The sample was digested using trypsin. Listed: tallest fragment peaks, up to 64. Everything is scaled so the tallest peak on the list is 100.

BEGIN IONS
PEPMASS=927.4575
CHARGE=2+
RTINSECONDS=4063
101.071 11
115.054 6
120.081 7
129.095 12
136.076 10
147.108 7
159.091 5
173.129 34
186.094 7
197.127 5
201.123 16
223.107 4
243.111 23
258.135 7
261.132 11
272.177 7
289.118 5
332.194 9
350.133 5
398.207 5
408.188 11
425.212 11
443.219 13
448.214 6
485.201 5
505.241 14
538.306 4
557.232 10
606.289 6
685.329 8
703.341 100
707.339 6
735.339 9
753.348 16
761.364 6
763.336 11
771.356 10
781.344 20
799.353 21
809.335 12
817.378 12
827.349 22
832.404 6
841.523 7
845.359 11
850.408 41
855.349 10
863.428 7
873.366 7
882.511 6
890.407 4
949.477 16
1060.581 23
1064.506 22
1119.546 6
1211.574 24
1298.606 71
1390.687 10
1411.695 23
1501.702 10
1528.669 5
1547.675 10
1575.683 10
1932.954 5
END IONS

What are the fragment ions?
448.214 [y3]; 505.241 [y4]; 606.289 [y5]; 703.341 [y6]; 850.408 [y7]; 949.477 [y8]; 1064.506 [y9]; 1211.574 [y10]; 1298.606 [y11]; 1411.695 [y12]; 201.123 [b2]; 685.329 [y6-H2O]; 832.404 [y7-H2O]; 425.212 [b5-H2O]; 173.129 [a2]; 350.133 [internal SFD]; 557.232 [internal PTGWD]; 101.071 [imm(Q)]; 120.081 [imm(F)]; 159.091 [imm(W)]

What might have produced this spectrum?
1) SIGGQISFDVFPTGWDK | 99%